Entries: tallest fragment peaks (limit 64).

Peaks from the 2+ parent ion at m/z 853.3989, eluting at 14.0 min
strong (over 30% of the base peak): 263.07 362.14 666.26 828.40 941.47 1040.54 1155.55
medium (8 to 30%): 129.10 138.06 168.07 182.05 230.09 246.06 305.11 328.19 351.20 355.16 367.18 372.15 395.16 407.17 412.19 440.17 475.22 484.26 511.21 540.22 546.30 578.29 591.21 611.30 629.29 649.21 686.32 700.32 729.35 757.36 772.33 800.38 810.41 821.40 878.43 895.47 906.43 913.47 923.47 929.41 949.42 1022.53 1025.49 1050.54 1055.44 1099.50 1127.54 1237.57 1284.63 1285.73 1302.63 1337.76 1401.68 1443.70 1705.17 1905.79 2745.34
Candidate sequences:
1) GKDQQEAALVDM(+15.99)VNDG (99%)
Modified residues: oxidation on M12
Molecular formula: C68H112N20O29S
Calculated mass: 1704.7625 Da
Share of listed intensity explained: 61%
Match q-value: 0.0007
Source protein: Glutathione S-transferase P (GSTP1, P09211)
Location: 81-96
Taxon: Homo sapiens
Residues the ladder does not order: G1-E6, N14-G16
Labelled peaks:
305.11 → y3
666.26 → y6
878.43 → y8
949.42 → y9
686.32 → b6
757.36 → b7
828.40 → b8
941.47 → b9
1040.54 → b10
1155.55 → b11
578.29 → b11++
1302.63 → b12
1401.68 → b13
649.21 → y6-NH3
412.19 → b4-NH3
540.22 → b5-NH3
810.41 → b8-H2O
923.47 → b9-H2O
1022.53 → b10-H2O
1284.63 → b12-H2O
729.35 → a7
913.47 → a9
821.40 → precursor-CH4SO++
263.07 → int. DM(+15.99)
328.19 → int. LVD
362.14 → int. VDM(+15.99)
372.15 → int. DQQ
475.22 → int. LVDM(+15.99)

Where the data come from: Organism: Homo sapiens. Recorded for this sample: run type: fraction series; strain: IHW09063; material: HLA-homozygous B lymphoblastoid cells; medium: RPMI with 15% fetal bovine serum and sodium pyruvate; extract: HLA-DQ-bound peptides (SPVL3 antibody affinity eluate); fraction: RP-HPLC fraction 21. These peptides were analyzed without prior protease digestion. Tandem mass spectra were obtained on TripleTOF 5600.